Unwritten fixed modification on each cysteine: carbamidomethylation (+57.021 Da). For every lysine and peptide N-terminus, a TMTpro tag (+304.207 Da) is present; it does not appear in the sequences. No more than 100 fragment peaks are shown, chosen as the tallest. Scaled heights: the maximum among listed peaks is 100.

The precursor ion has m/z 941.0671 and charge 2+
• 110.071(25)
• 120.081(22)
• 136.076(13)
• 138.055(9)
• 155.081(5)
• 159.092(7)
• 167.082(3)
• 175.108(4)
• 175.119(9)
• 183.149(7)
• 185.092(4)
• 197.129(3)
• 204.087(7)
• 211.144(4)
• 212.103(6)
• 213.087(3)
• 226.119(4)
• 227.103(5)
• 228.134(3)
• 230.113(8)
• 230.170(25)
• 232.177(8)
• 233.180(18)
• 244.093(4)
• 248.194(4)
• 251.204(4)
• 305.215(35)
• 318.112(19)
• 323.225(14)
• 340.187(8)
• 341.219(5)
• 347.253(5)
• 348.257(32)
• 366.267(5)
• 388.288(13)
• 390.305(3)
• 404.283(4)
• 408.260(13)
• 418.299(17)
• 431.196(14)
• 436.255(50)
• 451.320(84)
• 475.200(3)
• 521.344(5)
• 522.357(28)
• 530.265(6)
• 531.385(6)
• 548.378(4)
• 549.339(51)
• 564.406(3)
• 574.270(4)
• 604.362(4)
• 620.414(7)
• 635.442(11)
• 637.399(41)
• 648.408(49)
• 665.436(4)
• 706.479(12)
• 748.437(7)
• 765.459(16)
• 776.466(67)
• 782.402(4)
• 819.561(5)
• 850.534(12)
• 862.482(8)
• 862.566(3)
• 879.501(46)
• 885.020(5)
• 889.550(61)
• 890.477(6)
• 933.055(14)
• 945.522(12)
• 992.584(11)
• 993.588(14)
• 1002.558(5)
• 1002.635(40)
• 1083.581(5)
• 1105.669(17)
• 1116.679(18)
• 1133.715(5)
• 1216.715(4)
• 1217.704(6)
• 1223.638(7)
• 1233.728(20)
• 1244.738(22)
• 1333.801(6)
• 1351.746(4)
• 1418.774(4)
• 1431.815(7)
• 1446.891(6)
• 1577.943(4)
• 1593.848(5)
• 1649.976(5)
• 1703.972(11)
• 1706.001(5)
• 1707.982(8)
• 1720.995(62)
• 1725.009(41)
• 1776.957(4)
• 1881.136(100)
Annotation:
precursor	1881.136
y1	451.320
b4	776.466
b5	889.550
b2	549.339
b1	436.255
b3	648.408
y4	879.501
y2	637.399
b6	1002.635
tag ion	305.215
b8	1244.738
y7	1233.728
b7	1116.679
y6	1105.669
y3	765.459
a1	408.260
y5	992.584
y4-NH3	862.482
y3-NH3	748.437
Imm-W	159.092
a3	620.414
a2	521.344
internal LVQ	341.219
internal VQ	228.134
Peptide matches: {"MLVQLINQWK": "confident, 99%"}
Share of listed intensity explained: 53%
Measured neutral mass: 1880.120 Da

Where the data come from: Material from Rattus norvegicus was analysed. Sample conditions: material: hippocampus; time: aged (70 weeks old at start); tmt mix: ethanol gavage and water gavage rats; fraction: 10. Enzymatic digestion was performed using trypsin. The instrument was Q Exactive HF.